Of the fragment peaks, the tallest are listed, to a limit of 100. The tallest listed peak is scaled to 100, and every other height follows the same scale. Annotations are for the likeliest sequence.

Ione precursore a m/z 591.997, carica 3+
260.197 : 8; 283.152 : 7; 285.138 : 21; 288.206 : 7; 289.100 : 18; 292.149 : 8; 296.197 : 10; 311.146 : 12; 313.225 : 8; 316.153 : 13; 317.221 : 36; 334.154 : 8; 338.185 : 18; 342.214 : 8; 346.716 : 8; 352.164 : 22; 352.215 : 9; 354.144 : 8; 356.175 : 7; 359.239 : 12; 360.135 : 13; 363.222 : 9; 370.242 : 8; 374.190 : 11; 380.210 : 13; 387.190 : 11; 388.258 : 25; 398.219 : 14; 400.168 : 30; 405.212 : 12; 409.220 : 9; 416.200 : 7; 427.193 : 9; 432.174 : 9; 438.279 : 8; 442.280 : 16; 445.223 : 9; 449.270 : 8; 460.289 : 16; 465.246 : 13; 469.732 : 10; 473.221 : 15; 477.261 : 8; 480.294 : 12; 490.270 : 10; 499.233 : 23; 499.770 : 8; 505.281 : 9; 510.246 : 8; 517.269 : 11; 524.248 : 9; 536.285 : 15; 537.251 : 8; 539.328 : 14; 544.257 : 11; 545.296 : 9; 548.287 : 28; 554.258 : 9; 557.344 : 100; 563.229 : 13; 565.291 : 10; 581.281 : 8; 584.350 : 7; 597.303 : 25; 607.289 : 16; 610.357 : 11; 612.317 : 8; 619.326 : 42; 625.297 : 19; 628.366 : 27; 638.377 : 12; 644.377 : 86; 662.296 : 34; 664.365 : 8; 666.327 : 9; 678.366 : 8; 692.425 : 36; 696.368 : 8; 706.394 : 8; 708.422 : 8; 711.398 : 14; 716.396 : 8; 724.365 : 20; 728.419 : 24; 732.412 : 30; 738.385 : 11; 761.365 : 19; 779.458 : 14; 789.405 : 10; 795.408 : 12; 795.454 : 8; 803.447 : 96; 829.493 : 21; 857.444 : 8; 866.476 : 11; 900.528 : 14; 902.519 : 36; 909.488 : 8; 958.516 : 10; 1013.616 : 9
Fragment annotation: 288.206 [y2], 359.239 [y3], 460.289 [y4], 557.344 [y5], 644.377 [y6], 829.493 [y8], 900.528 [y9], 1013.616 [y10], 662.296 [b5], 761.365 [b6], 342.214 [y3-NH3], 442.280 [y4-H2O], 539.328 [y5-H2O], 352.164 [int HDV], 465.246 [int HDVL], 499.233 [int FHDV], 563.229 [int YFHD]
Candidates:
#1 VYFHDVLAGKSPTAIR 99%
Modifications: none | Formula: C82H128N22O22 | Calculated mass: 1772.9574 Da | Bond coverage: 9 of 15 | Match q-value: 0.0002 | Source protein: Dirigent protein (LOC123446171, F2CQ16) | Location: 34-49

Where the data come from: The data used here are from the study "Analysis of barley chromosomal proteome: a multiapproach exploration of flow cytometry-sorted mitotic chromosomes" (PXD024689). The sample was obtained from Hordeum vulgare. Conditions of this sample: strain: Morex. Proteolytic enzyme: trypsin. The instrument was maXis.